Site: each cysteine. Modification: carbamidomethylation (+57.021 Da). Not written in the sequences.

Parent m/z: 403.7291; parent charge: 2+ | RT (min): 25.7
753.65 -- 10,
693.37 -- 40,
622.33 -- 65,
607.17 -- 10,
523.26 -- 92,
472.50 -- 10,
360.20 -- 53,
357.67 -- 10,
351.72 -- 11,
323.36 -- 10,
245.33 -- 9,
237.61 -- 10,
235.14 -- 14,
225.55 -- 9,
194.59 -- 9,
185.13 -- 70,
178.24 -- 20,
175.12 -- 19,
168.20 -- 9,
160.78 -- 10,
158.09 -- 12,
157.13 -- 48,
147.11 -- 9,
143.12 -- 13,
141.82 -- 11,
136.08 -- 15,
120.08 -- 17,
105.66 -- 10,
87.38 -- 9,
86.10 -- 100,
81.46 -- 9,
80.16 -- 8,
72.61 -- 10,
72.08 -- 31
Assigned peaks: 175.12 y1+ +R | 360.20 y4+ +GGA | 523.26 y5+ +Y | 622.33 y6+ +V | 693.37 y7+ +A | 185.13 b2+ +LA | 158.09 y1-NH3+ | 157.13 a2+ | 72.08 imm V | 86.10 imm L/I | 136.08 imm Y
Likeliest peptide: LAVYGGAR (0.99)
PTMs: none
Intensity explained: 69%
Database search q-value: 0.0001
Stretches of unproven order: G5-A7

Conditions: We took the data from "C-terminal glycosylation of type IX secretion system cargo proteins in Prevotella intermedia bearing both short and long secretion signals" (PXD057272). The sample was prepared from Prevotella intermedia ATCC 25611 = DSM 20706. The sample: strain: ATCC 25611; medium: brain-heart infusion and tryptic soy broth with hemin, vitamin K and cysteine; time: 24 h growth. Digestion protease: trypsin. The data come from Orbitrap Fusion Lumos.